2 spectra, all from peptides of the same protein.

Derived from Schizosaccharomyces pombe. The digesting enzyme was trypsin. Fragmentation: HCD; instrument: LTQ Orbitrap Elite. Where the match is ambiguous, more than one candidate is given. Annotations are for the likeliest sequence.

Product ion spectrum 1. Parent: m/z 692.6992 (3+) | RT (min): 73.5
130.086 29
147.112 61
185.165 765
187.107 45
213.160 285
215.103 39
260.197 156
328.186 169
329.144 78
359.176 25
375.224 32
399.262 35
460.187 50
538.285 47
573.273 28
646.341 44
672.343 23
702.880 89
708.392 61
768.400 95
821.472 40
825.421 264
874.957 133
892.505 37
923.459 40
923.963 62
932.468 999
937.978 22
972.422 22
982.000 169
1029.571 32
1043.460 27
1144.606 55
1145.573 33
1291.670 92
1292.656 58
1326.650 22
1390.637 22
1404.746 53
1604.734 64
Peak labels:
147.112  y1
260.197  y2
375.224  y3
538.285  y4
708.392  y6
821.472  y7
892.505  y8
1029.571  y9
1144.606  y10
1291.670  y11
646.341  y11++
1404.746  y12
702.880  y12++
768.400  y13++
825.421  y14++
874.957  y15++
932.468  y16++
982.000  y17++
213.160  b2
328.186  b3
672.343  b6
130.086  y1-NH3
923.459  y16-H2O++
923.963  y16-NH3++
185.165  a2
187.107  internal VD-CO
215.103  internal VD
329.144  internal DVN
359.176  internal NML
460.187  internal DVNM
Putative peptide: LVDVNMLFDHALGLYDLK 99%

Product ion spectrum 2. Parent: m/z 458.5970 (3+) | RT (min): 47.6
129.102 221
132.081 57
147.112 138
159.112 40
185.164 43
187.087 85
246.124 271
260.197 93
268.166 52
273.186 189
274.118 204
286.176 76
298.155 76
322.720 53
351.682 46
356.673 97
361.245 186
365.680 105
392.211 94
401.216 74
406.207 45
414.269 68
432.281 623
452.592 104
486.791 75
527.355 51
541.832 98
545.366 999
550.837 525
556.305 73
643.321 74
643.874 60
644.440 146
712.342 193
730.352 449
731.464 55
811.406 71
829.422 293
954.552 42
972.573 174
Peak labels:
147.112  y1
260.197  y2
361.245  y3
432.281  y4
545.366  y5
273.186  y5++
644.440  y6
322.720  y6++
731.464  y7
972.573  y10
486.791  y10++
550.837  y11++
643.874  y12++
274.118  b2
643.321  b6
730.352  b7
365.680  b7++
829.422  b8
129.102  y1-H2O
414.269  y4-H2O
527.355  y5-H2O
954.552  y10-H2O
541.832  y11-H2O++
712.342  b7-H2O
356.673  b7-H2O++
811.406  b8-H2O
406.207  b8-H2O++
246.124  a2
452.592  p-H2O+++
268.166  internal LAT-H2O
286.176  internal LAT
Putative peptide: SWKPSGSVLATIK 99%

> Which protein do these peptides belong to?
Elongator complex protein 1 (elp1, O59704).

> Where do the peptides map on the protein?
SWKPSGSVLATIK (259-271), LVDVNMLFDHALGLYDLK (829-846).

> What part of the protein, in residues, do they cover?
A total of 31 of 1253 residues (2%).